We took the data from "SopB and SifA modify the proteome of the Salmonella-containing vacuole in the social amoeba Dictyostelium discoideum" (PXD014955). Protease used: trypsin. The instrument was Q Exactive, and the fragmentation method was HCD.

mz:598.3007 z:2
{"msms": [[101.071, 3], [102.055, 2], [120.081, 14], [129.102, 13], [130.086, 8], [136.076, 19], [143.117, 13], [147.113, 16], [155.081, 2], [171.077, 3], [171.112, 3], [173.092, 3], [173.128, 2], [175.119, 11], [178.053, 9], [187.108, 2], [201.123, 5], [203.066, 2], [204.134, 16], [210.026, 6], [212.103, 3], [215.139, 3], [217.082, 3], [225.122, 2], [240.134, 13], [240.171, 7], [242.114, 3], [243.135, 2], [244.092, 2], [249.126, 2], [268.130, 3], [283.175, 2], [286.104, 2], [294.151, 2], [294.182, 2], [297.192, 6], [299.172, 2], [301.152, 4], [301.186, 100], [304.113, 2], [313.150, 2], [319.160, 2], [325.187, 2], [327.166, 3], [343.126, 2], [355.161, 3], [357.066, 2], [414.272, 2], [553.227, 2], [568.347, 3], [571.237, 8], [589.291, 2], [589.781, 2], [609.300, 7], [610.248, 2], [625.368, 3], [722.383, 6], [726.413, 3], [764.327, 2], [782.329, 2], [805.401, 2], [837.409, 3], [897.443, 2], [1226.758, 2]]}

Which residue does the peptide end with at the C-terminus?
K = lysine.

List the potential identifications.
[Gln->pyro-Glu]-QGVSDTGPGIPGK (prob. 99%)

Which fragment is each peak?
ion	m/z
y3	301.186
y1	147.113
y2	204.134
internal GI-CO	143.117
y1-H2O	129.102
a3	240.134
b6	571.237
y1-NH3	130.086
y6	568.347
b3	268.130
y7	625.368
internal DT	217.082
b4	355.161
y8	726.413
internal GPG	212.103
Imm-Q	101.071
internal GI	171.112
a4	327.166
y2-NH3	187.108
b9-H2O	764.327
y3-H2O	283.175
internal SD	203.066
y4	414.272
internal TGPG	313.150
internal GPGI	325.187
b7-H2O	610.248
precursor-H2O 2+	589.291
internal SDT	304.113
internal SDT-H2O	286.104
b9	782.329
internal GP	155.081
precursor-NH3 2+	589.781
b6-H2O	553.227

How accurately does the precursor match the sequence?
Compared with the calculated m/z (598.3013), the error amounts to -1.0 ppm.